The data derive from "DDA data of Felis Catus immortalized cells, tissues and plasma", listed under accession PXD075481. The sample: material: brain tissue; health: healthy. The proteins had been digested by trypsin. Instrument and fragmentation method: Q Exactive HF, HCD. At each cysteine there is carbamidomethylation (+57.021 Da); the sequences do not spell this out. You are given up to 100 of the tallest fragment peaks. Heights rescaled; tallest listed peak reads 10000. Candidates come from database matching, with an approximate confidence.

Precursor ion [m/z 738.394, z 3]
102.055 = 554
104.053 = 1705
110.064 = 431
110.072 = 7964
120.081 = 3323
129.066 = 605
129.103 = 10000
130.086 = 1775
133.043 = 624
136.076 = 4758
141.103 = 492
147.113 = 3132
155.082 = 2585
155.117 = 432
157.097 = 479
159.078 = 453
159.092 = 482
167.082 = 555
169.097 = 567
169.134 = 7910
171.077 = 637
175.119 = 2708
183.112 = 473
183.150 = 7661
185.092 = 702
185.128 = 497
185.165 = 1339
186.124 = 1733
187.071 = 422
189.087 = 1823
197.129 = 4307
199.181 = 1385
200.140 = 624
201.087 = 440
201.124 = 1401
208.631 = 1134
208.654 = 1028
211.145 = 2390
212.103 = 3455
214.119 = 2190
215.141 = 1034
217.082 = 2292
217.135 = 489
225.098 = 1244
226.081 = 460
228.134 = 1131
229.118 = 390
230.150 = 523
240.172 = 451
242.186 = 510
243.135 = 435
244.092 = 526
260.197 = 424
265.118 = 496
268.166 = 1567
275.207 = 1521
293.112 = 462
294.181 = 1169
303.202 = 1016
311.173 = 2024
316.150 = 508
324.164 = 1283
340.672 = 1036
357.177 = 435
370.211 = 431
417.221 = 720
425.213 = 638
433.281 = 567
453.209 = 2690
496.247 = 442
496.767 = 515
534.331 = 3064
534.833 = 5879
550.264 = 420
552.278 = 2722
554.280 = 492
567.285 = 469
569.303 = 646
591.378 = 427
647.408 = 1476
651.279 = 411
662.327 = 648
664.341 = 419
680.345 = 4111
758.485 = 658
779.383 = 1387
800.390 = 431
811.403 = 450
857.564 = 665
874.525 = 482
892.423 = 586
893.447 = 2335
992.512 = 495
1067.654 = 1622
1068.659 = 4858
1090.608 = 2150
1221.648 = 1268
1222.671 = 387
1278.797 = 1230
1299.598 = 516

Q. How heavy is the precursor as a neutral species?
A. By the relation M = (m/z − 1.00728) × 3, M is 2212.160 Da.

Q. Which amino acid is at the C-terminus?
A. That is lysine (K).

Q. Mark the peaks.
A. Imm-E at 102.055, Imm-M at 104.053, Imm-H at 110.072, y1-H2O at 129.103, y1-NH3 at 130.086, y1 at 147.113, y4-NH3²⁺ at 208.631, b2 at 225.098, y2 at 275.207, internal-SVE at 316.150, b3 at 324.164, b6²⁺ at 340.672, internal-EVQ at 357.177, a4 at 425.213, y4 at 433.281, b4 at 453.209, b9²⁺ at 496.767, y5 at 534.331, b5 at 552.278, y6 at 647.408, b6-H2O at 662.327, b6 at 680.345, y8 at 874.525, b8 at 893.447, b9 at 992.512, y10 at 1090.608, y11 at 1221.648

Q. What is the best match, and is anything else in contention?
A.
* HSVEVQVNVMSENILTGTKK (0.99)